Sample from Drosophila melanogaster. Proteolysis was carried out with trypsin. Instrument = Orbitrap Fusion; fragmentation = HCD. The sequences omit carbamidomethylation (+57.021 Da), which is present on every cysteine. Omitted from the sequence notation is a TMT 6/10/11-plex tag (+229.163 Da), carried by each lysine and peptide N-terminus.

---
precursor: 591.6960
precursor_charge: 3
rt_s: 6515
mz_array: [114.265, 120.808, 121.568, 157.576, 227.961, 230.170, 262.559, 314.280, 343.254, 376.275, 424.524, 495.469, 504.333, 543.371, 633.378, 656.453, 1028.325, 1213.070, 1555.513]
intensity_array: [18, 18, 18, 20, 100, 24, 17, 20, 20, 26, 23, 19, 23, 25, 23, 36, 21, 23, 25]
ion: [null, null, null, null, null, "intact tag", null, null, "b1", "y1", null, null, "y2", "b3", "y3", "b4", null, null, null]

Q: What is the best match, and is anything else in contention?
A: LLSIIEEIEQK 99%

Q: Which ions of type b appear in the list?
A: b1, b3 and b4.

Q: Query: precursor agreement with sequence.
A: Using the theoretical m/z of 591.6973, one obtains an error of -2.2 ppm.